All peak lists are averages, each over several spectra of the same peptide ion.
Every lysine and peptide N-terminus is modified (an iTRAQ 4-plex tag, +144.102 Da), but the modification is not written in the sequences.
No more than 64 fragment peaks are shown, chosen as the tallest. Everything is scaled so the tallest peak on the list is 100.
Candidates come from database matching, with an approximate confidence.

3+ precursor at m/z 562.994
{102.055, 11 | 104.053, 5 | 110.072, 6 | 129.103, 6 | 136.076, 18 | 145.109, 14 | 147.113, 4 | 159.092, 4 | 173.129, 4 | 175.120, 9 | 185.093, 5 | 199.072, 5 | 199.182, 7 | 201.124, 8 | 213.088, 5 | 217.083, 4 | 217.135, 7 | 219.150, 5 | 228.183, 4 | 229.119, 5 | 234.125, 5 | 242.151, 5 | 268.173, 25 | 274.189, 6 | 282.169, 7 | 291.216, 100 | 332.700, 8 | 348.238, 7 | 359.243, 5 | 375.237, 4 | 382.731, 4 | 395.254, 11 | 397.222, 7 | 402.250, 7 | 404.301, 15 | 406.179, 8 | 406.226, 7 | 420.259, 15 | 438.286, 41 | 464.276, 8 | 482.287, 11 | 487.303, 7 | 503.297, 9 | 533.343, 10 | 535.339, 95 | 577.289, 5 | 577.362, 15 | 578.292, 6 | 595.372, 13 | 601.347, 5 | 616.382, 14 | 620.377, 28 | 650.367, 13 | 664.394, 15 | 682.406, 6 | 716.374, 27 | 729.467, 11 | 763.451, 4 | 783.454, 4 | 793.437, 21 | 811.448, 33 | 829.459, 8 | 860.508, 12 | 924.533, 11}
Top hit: HLSLSELIDPFK
P(correct): 99%
Mods: only the fixed ones; Elemental formula: C73[13C]6H127N17[15N]2O21; Matched intensity: 66%; Cleavages seen: 11 of 11; Residues whose order the peaks leave open: none
Interpreted peaks: 291.216 = y1, 438.286 = y2, 535.339 = y3, 268.173 = y3++, 650.367 = y4, 763.451 = y5, 503.297 = y7++, 282.169 = b1, 395.254 = b2, 482.287 = b3, 595.372 = b4, 682.406 = b5, 811.448 = b6, 406.226 = b6++, 924.533 = b7, 274.189 = y1-NH3, 464.276 = b3-H2O, 577.362 = b4-H2O, 664.394 = b5-H2O, 332.700 = b5-H2O++, 793.437 = b6-H2O, 397.222 = b6-H2O++, 783.454 = a6, 173.129 = int. LS-CO, 185.093 = int. DP-CO, 199.072 = int. SE-H2O, 201.124 = int. LS, 213.088 = int. DP, 217.083 = int. SE, 229.119 = int. ID, 102.055 = immonium E, 110.072 = immonium H, 145.109 = whole tag

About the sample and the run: The sample was prepared from Plasmodium falciparum. Fragmentation technique: HCD.